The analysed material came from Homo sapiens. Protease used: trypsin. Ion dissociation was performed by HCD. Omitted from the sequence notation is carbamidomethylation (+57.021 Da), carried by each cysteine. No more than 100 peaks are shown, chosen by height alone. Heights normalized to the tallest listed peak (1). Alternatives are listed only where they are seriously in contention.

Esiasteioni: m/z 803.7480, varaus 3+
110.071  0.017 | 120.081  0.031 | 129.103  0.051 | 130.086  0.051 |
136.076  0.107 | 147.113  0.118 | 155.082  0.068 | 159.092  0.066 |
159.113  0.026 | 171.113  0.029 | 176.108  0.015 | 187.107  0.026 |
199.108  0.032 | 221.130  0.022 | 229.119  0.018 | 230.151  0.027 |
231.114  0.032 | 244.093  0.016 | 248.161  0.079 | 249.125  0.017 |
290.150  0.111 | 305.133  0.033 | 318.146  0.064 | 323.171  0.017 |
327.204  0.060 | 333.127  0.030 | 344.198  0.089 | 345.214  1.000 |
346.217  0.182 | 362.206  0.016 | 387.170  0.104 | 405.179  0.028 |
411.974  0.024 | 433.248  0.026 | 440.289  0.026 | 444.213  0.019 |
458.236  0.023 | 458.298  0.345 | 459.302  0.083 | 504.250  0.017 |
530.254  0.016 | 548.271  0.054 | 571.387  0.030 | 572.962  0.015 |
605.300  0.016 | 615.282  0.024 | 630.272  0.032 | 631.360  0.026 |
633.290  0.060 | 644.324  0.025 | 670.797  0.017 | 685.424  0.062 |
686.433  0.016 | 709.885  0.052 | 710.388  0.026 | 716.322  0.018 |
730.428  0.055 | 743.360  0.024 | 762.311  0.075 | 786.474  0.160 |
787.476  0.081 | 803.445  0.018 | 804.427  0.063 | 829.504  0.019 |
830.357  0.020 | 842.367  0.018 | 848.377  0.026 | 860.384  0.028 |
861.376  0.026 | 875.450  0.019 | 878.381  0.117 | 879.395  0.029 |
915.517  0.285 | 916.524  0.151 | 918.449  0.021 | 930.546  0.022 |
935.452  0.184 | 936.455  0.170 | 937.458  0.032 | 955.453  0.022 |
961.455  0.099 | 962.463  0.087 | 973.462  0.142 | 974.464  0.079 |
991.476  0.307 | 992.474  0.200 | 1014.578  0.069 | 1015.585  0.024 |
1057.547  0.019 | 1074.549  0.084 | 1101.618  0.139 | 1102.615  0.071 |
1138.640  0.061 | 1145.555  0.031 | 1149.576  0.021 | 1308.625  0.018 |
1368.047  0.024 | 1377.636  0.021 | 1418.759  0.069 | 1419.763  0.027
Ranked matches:
#1 FTIADSDQLPGYSVETNILPTK (0.99)
Chemical formula: C108H169N25O37 | Monoisotopic mass: 2408.2111 Da | Precursor mass error: +4.6 ppm | Explained intensity: 74% | Measured neutral mass: 2408.222 Da
Marked peaks: 345.214 -> y(3); 458.298 -> y(4); 991.476 -> b(9); 915.517 -> y(8); 992.474 -> b(9) 13C; 346.217 -> y(3) 13C; 786.474 -> y(7); 916.524 -> y(8) 13C; 973.462 -> b(9)-H2O; 1101.618 -> y(10); 147.113 -> y(1); 878.381 -> b(8); 136.076 -> Y immonium; 344.198 -> b(3)-H2O; 459.302 -> y(4) 13C; 787.476 -> y(7) 13C; 974.464 -> b(9)-H2O 13C; 248.161 -> y(2); 1102.615 -> y(10) 13C; 1014.578 -> y(9); 1418.759 -> y(13); 155.082 -> int(PG); 318.146 -> int(PGY); 685.424 -> y(6); 633.290 -> int(PGYSVE); 327.204 -> y(3)-H2O; 548.271 -> b(5); 709.885 -> y(13)²⁺; 129.103 -> y(1)-H2O; 130.086 -> y(1)-NH3; 231.114 -> b(2)-H2O; 199.108 -> int(PT); 1145.555 -> b(11); 120.081 -> F immonium; 571.387 -> y(5); 171.113 -> int(PT-CO); 405.179 -> int(PGYS); 860.384 -> b(8)-H2O; 230.151 -> y(2)-H2O; 1419.763 -> y(13) 13C; 433.248 -> b(4); 159.113 -> int(SV-CO); 187.107 -> int(SV); 710.388 -> y(13)²⁺ 13C; 861.376 -> b(8)-NH3; 440.289 -> y(4)-H2O; 1015.585 -> y(9) 13C; 221.130 -> a(2); 1377.636 -> b(13)-H2O; 444.213 -> int(SDQL); 229.119 -> int(VE); 1308.625 -> b(12); 504.250 -> int(PGYSV); 249.125 -> b(2); 686.433 -> y(6) 13C; 530.254 -> b(5)-H2O; 244.093 -> int(DQ); 362.206 -> b(3)